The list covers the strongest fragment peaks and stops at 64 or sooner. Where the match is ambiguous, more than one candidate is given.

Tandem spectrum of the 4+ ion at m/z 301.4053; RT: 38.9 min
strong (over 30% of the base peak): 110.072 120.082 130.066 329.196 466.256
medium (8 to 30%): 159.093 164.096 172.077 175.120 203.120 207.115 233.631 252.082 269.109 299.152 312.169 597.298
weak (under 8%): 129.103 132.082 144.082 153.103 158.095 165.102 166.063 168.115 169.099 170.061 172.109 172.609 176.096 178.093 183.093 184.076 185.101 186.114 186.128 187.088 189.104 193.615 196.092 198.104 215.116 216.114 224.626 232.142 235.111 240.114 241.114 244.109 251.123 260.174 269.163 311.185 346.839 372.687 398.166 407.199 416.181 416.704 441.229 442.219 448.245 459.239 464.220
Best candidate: KGWSFMHPGR
Confidence: 99%
Chemical formula: C55H79N17O12S | Calculated monoisotopic mass: 1201.5815 Da | Explained intensity: 67% | Bonds covered: 6 of 9 | Source protein: Procollagen-lysine,2-oxoglutarate 5-dioxygenase 2 (PLOD2, O00469)
Fragment assignments:
y1	175.120
y2	232.142
y3	329.196
y3++	165.102
y4	466.256
y4++	233.631
y5	597.298
y5++	299.152
y6++	372.687
b4	459.239
y1-NH3	158.095
y2-NH3	215.116
y3-H2O	311.185
y3-NH3	312.169
y4-H2O	448.245
y7-H2O++	407.199
b2-H2O	168.115
b2-NH3	169.099
b3-NH3++	178.093
b4-H2O	441.229
int(SF-CO)	207.115
int(GW-CO)	216.114
int(SF)	235.111
int(MH-CO)	241.114
int(GW)	244.109
int(MH)	269.109
int(FMH)	416.181
immonium H	110.072
immonium F	120.082
immonium W	159.093

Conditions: The sample analysed here came from Homo sapiens. Proteins were digested with trypsin. Fragmentation method: HCD.